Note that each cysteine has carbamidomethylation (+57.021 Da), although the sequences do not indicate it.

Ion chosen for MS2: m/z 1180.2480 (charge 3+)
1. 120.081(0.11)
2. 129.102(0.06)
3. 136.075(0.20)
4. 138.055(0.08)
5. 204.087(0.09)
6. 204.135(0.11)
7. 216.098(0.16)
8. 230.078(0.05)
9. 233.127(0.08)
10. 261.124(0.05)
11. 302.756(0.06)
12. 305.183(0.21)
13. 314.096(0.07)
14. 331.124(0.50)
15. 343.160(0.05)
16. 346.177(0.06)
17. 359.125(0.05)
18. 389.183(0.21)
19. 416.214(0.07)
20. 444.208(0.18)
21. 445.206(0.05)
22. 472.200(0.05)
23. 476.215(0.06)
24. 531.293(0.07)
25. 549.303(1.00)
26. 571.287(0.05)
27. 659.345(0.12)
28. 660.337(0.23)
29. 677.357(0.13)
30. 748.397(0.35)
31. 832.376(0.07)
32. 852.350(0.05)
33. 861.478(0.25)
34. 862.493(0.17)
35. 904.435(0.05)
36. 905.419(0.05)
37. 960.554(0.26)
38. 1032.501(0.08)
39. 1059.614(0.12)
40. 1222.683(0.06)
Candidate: SQDLPYQSLSIDTFSYLNDEYVVIAQPFTGK (strong)
Modified residues: none
Calculated monoisotopic mass: 3537.7191 Da
Share of listed intensity explained: 88%
Backbone bonds with an ion: 14 of 30
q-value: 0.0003
Measured neutral mass: 3537.722 Da
Stretches of unproven order: S1-Q2, P5-Q7, S8-L9, S10-E20, P27-F28, G30-K31
Interpreted peaks: 120.081 = immonium F, 129.102 = y1-H2O, 136.075 = immonium Y, 204.135 = y2, 216.098 = b2, 230.078 = ND internal, 233.127 = PY-CO internal, 261.124 = PY internal, 305.183 = y3, 314.096 = b3-NH3, 331.124 = b3, 343.160 = LND internal, 346.177 = PFT internal, 389.183 = PYQ internal, 416.214 = a4, 444.208 = b4, 472.200 = LNDE internal, 476.215 = PYQS internal, 531.293 = y5-H2O, 549.303 = y5, 659.345 = y6-H2O, 660.337 = y6-NH3, 677.357 = y6, 748.397 = y7, 832.376 = b7, 861.478 = y8, 960.554 = y9, 1032.501 = b9, 1059.614 = y10, 1222.683 = y11

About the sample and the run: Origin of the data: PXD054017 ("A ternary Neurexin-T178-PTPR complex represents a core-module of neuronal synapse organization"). The study's record names Mus musculus and Rattus norvegicus. Digest: trypsin.